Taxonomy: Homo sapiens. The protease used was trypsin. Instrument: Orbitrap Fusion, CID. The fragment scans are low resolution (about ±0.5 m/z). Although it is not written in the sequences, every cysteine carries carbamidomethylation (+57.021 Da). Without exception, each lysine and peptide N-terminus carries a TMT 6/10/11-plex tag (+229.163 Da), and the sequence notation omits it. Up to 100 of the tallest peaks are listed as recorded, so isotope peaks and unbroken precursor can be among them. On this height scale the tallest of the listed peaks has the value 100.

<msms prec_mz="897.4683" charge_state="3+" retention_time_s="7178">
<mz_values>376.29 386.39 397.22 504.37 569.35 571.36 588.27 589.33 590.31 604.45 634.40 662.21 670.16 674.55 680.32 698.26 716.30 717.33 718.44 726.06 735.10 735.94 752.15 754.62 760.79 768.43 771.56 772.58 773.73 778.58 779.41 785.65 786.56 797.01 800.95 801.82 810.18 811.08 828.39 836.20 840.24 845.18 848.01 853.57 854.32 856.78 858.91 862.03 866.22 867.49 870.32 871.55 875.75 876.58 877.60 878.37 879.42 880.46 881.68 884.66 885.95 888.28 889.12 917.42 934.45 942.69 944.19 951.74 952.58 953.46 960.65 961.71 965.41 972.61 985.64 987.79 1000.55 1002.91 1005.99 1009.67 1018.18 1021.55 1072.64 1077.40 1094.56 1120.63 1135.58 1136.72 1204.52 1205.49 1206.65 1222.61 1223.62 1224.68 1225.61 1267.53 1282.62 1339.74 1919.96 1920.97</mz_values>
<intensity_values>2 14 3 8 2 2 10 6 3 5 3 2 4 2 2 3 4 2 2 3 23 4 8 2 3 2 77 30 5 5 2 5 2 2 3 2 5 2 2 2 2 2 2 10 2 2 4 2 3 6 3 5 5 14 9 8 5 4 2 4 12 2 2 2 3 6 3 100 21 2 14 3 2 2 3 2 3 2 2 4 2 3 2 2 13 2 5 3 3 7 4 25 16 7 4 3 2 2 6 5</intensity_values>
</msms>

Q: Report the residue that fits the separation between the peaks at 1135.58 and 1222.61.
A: The observed gap, 87.03, agrees with the residue mass of serine (S), 87.03.

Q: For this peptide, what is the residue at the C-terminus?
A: Lysine (K)

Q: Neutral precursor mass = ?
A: 2689.383 Da [(m/z − 1.00728) × 3].

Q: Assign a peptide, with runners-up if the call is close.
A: YLQEEENSPPSDSTIPGIQK
Certainty: confident
Could also be: nothing close

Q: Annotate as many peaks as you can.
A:
376.29  y1 +K
504.37  y2 +Q
674.55  y4 +GI
771.56  y5 +P
386.39  y5^2
884.66  y6 +I
985.64  y7 +T
1072.64  y8 +S
735.10  y12^2
778.58  y13^2 +S
634.40  b3 +YLQ
1021.55  b6 +EEE
1135.58  b7 +N
1222.61  b8 +S
853.57  b13^2
1919.96  b15 +TI
960.65  b15^2
1204.52  b8-H2O
951.74  b15-H2O^2
772.58  y5 iso1
1136.72  b7 iso1
1223.62  b8 iso1
1920.97  b15 iso1

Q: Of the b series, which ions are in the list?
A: b3, b6, b7, b8, b13 and b15.

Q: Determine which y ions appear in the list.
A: y1, y2, y4, y5, y6, y7, y8, y12 and y13.

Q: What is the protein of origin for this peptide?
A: Threonylcarbamoyladenosine tRNA methylthiotransferase (CDKAL1, Q5VV42), residues 46 to 65.

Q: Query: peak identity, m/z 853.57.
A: m/z 853.57 represents b13^2, namely the first 13 residues (YLQEEENSPPSDS), charge 2+.